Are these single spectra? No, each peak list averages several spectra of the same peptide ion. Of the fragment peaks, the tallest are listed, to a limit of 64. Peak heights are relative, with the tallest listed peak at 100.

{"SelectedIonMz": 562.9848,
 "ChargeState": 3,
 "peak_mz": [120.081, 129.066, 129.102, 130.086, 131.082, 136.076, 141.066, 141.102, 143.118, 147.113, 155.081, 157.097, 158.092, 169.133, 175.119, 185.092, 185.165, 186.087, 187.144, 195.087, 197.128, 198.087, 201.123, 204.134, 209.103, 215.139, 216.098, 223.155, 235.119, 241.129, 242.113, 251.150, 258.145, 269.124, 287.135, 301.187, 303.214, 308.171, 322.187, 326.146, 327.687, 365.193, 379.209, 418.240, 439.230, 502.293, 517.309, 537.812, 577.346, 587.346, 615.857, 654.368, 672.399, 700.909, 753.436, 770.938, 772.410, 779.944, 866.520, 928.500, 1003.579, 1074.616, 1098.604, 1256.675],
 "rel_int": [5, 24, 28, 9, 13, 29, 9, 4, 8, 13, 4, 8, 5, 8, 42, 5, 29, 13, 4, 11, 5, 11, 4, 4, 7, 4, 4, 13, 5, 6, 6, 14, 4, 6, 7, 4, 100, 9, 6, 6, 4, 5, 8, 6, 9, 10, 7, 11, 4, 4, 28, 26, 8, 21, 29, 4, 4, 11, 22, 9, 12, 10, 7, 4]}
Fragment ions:
129.066: b2
129.102: internal-GV-CO
157.097: internal-GV
158.092: a3
175.119: y1
186.087: b3
198.087: internal-GTG-H2O
209.103: internal-AH
216.098: internal-GTG
223.155: internal-HL-CO
251.150: internal-HL
269.124: b4-H2O
287.135: b4
303.214: y2
308.171: internal-VAH
322.187: internal-AHL
326.146: b5-H2O
327.687: y5(2+)
365.193: internal-GVAH
418.240: y3
439.230: b6-H2O
502.293: y8(2+)
517.309: y4
537.812: y9(2+)
587.346: y10(2+)
615.857: y11(2+)
654.368: y5
672.399: y12(2+)
700.909: y13(2+)
753.436: y6
770.938: y15-H2O(2+)
779.944: y15(2+)
866.520: y7
1003.579: y8
1074.616: y9
Assignment: GAGTGLGVAHLVHVDKR, secure
Formula: C73H123N25O21
Monoisotopic mass: 1685.9325 Da
Intensity explained: 70%
Backbone bonds with an ion: 15 of 16
Organism: Escherichia coli
Residues whose order the peaks leave open: G1-A2

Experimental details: The biological source of the sample is Escherichia coli. Dissociation method: HCD.